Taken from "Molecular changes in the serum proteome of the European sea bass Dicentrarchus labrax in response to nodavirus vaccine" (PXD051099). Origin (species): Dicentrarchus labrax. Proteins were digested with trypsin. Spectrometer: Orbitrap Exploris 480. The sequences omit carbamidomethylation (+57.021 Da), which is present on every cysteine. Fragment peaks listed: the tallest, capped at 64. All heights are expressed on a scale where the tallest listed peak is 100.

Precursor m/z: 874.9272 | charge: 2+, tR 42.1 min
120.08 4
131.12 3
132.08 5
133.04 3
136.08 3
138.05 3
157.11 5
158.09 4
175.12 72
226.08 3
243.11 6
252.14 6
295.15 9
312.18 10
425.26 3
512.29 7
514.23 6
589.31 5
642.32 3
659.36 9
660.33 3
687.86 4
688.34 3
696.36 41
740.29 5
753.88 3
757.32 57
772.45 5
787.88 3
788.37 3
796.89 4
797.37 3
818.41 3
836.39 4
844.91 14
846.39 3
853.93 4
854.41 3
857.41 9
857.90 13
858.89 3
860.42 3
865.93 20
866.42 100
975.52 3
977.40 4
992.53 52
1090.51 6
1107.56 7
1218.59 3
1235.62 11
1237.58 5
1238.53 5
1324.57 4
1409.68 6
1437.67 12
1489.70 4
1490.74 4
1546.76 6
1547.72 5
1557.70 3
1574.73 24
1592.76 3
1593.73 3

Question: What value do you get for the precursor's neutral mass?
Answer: The calculation (m/z − 1.00728) × 2 returns 1747.840 Da.

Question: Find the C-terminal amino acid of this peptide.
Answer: Arginine [R].

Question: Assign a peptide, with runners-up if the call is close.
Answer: NQDRQDGYIFSLHR [0.99]

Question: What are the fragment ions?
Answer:
175.12 → y1
312.18 → y2
425.26 → y3
512.29 → y4
659.36 → y5
772.45 → y6
992.53 → y8
1107.56 → y9
1235.62 → y10
696.36 → y11++
753.88 → y12++
243.11 → b2
514.23 → b4
757.32 → b6
977.40 → b8
1090.51 → b9
1237.58 → b10
1324.57 → b11
1437.67 → b12
1574.73 → b13
787.88 → b13++
157.11 → y1-H2O
158.09 → y1-NH3
295.15 → y2-NH3
975.52 → y8-NH3
1218.59 → y10-NH3
687.86 → y11-NH3++
1489.70 → y12-NH3
226.08 → b2-NH3
740.29 → b6-NH3
1557.70 → b13-NH3
1409.68 → a12
865.93 → precursor-H2O++
866.42 → precursor-NH3++
120.08 → Imm-F
136.08 → Imm-Y

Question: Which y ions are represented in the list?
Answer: y1, y2, y3, y4, y5, y6, y8, y9, y10, y11 and y12.

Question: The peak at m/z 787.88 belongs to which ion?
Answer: m/z 787.88 is identified as b13++, representing the first 13 residues (NQDRQDGYIFSLH), charge 2+.

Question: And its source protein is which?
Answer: Cystatin fetuin-B-type domain-containing protein (A0A8P4G3X5), residues 50 to 63.

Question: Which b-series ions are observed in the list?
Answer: b2, b4, b6, b8, b9, b10, b11, b12 and b13.